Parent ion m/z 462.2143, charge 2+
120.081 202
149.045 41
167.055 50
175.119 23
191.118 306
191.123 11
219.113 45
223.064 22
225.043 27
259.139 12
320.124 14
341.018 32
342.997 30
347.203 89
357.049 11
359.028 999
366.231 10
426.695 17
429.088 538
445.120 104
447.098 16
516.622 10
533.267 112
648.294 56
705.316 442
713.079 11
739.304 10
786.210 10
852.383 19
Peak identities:
120.081  Imm-F
175.119  y1
191.118  a2
219.113  b2
259.139  y2-NH3
320.124  internal FGD
347.203  y3
426.695  y8 2+
533.267  y5
648.294  y6
705.316  y7
852.383  y8
Peptide: AFGDADATR
Probability: 0.99
Lower-ranked matches: -
Mods: none
Calculated monoisotopic mass: 922.4145 Da
Precursor error: -0.4 ppm
Explained intensity: 41%
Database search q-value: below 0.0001
Protein: Guanylate kinase 1 (CHLRE_09g394102v5, A0A2K3DEF1)
Location: 542-550
Measured neutral mass: 922.414 Da
Order taken from the database: A5-D6, A7-T8

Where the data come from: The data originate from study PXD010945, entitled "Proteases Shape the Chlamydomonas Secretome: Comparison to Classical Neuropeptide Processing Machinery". This sample is of Chlamydomonas reinhardtii origin. The digesting enzyme was trypsin. The instrument used was Orbitrap Fusion.